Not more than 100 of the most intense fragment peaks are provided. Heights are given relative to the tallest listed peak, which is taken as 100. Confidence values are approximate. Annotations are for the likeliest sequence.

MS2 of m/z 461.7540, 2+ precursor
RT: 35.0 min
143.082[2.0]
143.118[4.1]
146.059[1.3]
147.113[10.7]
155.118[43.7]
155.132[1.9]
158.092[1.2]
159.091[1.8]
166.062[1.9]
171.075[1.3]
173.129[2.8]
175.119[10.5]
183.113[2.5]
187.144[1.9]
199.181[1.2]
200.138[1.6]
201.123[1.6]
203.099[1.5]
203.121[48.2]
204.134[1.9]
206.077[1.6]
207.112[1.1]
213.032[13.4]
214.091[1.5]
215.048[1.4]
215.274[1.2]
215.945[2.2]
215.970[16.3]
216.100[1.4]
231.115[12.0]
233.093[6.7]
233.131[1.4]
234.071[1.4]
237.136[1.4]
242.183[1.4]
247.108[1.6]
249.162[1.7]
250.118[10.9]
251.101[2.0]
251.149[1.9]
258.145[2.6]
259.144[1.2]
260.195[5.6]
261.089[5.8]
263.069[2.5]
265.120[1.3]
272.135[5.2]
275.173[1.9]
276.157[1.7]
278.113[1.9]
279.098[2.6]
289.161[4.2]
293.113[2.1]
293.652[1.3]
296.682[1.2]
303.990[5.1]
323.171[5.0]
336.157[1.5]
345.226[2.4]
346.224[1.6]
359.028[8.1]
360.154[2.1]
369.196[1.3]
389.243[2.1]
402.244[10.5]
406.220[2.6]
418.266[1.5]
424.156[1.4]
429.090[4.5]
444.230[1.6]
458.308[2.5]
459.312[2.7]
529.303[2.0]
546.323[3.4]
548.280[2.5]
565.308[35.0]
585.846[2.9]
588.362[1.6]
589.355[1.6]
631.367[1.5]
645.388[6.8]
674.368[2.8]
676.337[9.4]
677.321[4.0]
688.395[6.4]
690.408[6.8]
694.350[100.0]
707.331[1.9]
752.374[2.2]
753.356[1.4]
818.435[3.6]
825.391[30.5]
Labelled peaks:
147.113  y1 +K
260.195  y2 +L
418.266  y4 +SA
546.323  y5 +Q
645.388  y6 +V
278.113  b2 +NY
201.123  y4-NH3++
529.303  y5-NH3
261.089  b2-NH3
360.154  b3-NH3
250.118  a2
Best hit: NYVQSALK
Probability correct: 90%
Modified residues: none | Matched intensity: 10% | Bonds covered: 5 of 7 | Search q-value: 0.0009 | Protein match: Ubiquitin carboxyl-terminal hydrolase 8 (USP8, Q0IIM6) | Neutral mass: 921.493 Da | Order taken from the database: N1-Y2, S5-A6

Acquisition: Organism: Bos taurus. Sample conditions: material: hypothalamic arcuate nucleus. The digest was prepared with trypsin. Acquisition details: instrument Q Exactive HF, fragmentation HCD.